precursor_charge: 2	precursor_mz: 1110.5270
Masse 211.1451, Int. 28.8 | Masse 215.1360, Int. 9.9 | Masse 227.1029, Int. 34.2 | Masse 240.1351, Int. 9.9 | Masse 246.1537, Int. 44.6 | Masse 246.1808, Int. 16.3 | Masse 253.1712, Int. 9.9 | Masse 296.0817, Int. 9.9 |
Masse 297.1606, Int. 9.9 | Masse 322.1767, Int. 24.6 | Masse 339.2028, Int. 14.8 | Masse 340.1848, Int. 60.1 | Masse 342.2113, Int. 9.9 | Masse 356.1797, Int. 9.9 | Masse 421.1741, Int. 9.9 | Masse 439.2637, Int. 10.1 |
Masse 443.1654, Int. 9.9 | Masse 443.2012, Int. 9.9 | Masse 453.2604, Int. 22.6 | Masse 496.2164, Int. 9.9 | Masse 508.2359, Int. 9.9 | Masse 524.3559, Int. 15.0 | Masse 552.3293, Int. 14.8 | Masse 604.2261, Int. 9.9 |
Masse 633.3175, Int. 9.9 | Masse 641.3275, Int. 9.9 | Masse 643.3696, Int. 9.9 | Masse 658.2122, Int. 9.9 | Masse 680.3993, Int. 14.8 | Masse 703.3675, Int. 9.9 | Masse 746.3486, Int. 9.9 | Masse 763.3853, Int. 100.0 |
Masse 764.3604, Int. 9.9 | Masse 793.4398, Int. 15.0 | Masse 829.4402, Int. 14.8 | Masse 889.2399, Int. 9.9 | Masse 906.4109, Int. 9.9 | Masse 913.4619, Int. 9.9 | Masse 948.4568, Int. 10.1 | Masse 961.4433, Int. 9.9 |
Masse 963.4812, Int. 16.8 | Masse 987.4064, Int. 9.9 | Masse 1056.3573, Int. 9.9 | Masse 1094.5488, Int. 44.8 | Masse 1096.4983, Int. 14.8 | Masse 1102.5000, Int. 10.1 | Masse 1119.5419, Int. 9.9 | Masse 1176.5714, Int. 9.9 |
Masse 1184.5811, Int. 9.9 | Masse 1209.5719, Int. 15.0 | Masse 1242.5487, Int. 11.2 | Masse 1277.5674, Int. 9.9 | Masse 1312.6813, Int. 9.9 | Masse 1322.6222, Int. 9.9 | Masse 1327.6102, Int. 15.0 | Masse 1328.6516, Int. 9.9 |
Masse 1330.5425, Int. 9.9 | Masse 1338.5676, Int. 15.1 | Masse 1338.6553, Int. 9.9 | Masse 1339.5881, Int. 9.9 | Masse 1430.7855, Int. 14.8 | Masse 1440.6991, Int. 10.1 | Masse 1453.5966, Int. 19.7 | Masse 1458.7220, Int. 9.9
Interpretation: LPELVQSDEDMSLPASFDAR (very likely, 90%)
Mods: none | Formula: C95H150N24O35S | Mass error: -1.0 ppm | Intensity explained: 39% | Bond coverage: 9 of 19 | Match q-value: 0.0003 | Organism: Oncorhynchus mykiss
Fragment annotation: 211.15 b2 | 246.15 y2 | 322.18 b3-H2O | 340.18 b3 | 421.17 int. ASFD | 552.33 b5 | 680.40 b6 | 746.35 y7-NH3 | 763.39 y7 | 963.48 y9 | 1094.55 y10 | 1209.57 y11

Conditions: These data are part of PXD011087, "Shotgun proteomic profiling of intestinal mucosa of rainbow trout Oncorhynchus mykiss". Source species: Oncorhynchus mykiss. Rainbow trout were bath-exposed to Yersinia ruckeri biotype 1 (CSF007-82) or biotype 2 (A7959-11), or mock-exposed to sterile broth, and the posterior intestinal mucosa was sampled to profile proteome changes. Pools of three fish form three biological replicates per group; these runs are the information-dependent acquisition runs at 3 days post exposure. The digest was prepared with trypsin. MS used: TripleTOF 5600.